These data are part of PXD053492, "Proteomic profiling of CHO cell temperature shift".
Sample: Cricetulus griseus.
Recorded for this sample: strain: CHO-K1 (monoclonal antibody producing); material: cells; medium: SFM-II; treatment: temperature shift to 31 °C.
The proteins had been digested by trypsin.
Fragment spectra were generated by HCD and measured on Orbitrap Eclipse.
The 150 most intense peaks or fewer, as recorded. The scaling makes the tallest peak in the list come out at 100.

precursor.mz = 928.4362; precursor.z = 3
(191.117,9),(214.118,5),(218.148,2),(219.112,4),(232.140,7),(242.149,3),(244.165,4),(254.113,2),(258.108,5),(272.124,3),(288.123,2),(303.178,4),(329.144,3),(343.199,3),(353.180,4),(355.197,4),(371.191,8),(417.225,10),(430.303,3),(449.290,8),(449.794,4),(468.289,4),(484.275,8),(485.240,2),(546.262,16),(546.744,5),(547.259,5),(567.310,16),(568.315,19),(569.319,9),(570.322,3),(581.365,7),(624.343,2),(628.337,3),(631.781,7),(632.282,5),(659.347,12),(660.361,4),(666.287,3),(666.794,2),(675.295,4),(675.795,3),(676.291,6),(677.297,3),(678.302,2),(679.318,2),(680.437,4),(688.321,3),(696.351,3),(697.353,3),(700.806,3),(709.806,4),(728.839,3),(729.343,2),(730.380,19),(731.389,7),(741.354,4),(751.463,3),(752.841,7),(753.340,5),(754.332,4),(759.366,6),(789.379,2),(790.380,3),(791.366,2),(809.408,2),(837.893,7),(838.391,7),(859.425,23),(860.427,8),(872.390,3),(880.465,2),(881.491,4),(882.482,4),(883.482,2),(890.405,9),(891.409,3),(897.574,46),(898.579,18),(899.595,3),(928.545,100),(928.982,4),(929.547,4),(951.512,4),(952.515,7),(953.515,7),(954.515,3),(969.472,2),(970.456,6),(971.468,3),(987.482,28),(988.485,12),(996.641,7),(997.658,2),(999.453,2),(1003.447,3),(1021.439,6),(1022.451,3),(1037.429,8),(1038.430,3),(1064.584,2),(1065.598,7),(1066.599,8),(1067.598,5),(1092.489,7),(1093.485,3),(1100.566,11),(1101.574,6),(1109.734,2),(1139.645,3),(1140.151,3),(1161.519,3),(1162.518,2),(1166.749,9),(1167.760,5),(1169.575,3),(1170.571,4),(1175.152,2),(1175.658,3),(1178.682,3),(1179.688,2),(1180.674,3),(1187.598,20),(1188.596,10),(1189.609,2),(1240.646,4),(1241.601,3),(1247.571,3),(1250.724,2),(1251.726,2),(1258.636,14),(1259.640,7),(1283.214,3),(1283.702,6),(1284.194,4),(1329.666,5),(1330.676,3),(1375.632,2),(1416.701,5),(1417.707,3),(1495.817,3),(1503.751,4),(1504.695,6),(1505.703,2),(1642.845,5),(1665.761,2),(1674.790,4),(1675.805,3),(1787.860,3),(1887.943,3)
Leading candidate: PSSVLGSMMMASTSSAASLQEALENAGR [99%]
PTMs: none; Monoisotopic mass: 2782.2936 Da; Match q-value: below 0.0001; Taxon: Cricetulus griseus
Peaks accounted for:
- y2, 232.140
- internal LQ, 242.149
- b3-H2O, 254.113
- internal QE, 258.108
- b3, 272.124
- y3, 303.178
- internal QEA, 329.144
- a4, 343.199
- b4-H2O, 353.180
- b4, 371.191
- y4, 417.225
- b5, 484.275
- y9-H2O 2+, 485.240
- y5, 546.262
- b7, 628.337
- y6, 659.347
- y7, 730.380
- y7 13C, 731.389
- b8-H2O, 741.354
- b8, 759.366
- y17-NH3 2+, 837.893
- y17-NH3 2+ 13C, 838.391
- y8, 859.425
- y8 13C, 860.427
- b9-H2O, 872.390
- b9, 890.405
- b9 13C, 891.409
- y9-H2O, 969.472
- y9-NH3, 970.456
- y9-NH3 13C, 971.468
- y9, 987.482
- y9 13C, 988.485
- b10-H2O, 1003.447
- b10, 1021.439
- b10 13C, 1022.451
- b11, 1092.489
- b11 13C, 1093.485
- y10, 1100.566
- y10 13C, 1101.574
- b12-H2O, 1161.519
- b12-H2O 13C, 1162.518
- y11-H2O, 1169.575
- y11-NH3, 1170.571
- y11, 1187.598
- y11 13C, 1188.596
- y11 13C2, 1189.609
- y12-NH3, 1241.601
- y25-H2O 2+, 1247.571
- y12, 1258.636
- y12 13C, 1259.640
- y13, 1329.666
- y13 13C, 1330.676
- y14, 1416.701
- y14 13C, 1417.707
- y15, 1503.751
- y17-NH3, 1674.790
- y17-NH3 13C, 1675.805
Probably mixed in: AFSEADMERPLQELGLVPSAVLIVAK/3 at m/z 928.49, with y2 218.148, b2 219.112, y4 430.303, y9 897.574, y10 996.641, b9 1037.429, y12 1166.749, b12 1375.632, b16 1787.860